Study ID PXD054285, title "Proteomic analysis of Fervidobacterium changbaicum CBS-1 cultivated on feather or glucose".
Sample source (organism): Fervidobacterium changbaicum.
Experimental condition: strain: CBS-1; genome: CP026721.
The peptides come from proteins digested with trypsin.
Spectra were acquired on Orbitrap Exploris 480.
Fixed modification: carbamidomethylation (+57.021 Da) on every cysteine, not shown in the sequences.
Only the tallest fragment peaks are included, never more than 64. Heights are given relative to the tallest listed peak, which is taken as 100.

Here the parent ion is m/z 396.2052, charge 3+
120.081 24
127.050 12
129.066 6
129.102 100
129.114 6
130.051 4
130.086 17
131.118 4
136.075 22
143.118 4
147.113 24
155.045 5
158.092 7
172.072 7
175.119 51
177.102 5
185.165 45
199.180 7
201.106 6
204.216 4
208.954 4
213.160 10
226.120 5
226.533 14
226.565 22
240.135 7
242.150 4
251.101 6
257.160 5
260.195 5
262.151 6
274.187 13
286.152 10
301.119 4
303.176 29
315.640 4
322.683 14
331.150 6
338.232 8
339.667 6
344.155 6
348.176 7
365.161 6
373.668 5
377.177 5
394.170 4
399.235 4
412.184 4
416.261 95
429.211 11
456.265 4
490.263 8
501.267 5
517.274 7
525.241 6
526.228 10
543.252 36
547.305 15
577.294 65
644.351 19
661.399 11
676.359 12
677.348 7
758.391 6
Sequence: GNEKNPMLQR (99%)
Molecular formula: C48H83N17O16S | Theoretical neutral mass: 1185.5924 Da | Precursor mass error: +1.1 ppm | Intensity explained: 38% | Backbone bonds with an ion: 8 of 9 | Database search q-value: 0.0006 | From protein: Threonine--tRNA ligase (thrS, A0ABX5QPW1) | Residues: 210-219 | Organism: Fervidobacterium changbaicum | Neutral mass: 1185.594 Da
Identified fragments: 175.119 = y1 +R | 303.176 = y2 +Q | 416.261 = y3 +L | 547.305 = y4 +M | 644.351 = y5 +P | 322.683 = y5++ | 758.391 = y6 +N | 172.072 = b2 +GN | 301.119 = b3 +E | 429.211 = b4 +K | 543.252 = b5 +N | 158.092 = y1-NH3 | 286.152 = y2-NH3 | 399.235 = y3-NH3 | 155.045 = b2-NH3 | 412.184 = b4-NH3 | 525.241 = b5-H2O | 526.228 = b5-NH3 | 377.177 = b7-H2O++ | 129.114 = Imm-R